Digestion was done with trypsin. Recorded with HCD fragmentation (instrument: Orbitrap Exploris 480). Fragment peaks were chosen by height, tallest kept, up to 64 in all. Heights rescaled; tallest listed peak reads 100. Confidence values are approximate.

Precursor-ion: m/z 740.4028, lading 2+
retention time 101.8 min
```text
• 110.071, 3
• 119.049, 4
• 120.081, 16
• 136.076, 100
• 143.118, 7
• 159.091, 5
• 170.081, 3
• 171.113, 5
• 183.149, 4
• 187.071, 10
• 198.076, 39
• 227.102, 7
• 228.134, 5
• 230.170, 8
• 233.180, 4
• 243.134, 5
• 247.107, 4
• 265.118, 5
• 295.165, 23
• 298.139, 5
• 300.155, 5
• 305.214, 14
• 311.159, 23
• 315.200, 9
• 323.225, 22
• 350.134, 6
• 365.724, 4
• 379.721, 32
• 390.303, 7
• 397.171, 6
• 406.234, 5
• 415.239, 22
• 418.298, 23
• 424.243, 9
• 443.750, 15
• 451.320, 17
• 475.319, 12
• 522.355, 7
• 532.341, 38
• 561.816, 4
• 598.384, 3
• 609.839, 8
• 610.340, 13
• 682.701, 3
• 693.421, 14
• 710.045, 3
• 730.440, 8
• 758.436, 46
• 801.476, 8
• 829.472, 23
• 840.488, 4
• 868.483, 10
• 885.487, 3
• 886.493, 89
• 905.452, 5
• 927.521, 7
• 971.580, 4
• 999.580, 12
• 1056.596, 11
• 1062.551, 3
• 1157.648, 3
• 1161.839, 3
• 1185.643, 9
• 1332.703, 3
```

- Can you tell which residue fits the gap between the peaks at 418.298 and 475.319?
  Between the peaks lies a gap of 57.021, matching glycine (G), for which the residue mass is 57.021.

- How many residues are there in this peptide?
  Number of residues: 12.

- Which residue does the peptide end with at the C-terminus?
  L/I (leucine or isoleucine).

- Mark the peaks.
  295.165 -> y2 +YL; 418.298 -> b1 +(+304.21)-L; 475.319 -> b2 +G; 532.341 -> b3 +G; 758.436 -> b5 +PE; 829.472 -> b6 +A; 886.493 -> b7 +G; 999.580 -> b8 +L; 1056.596 -> b9 +G; 1185.643 -> b10 +E; 868.483 -> b7-H2O; 390.303 -> a1; 730.440 -> a5; 801.476 -> a6; 971.580 -> a8; 1157.648 -> a10; 143.118 -> int GL-CO; 171.113 -> int GL; 187.071 -> int GE; 227.102 -> int PE; 228.134 -> int GLG; 298.139 -> int PEA; 300.155 -> int LGE; 350.134 -> int GEY; 136.076 -> imm(Y); 305.214 -> tag ion

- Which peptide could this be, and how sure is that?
  (+304.21)-LGGPEAGLGEYL (very strong)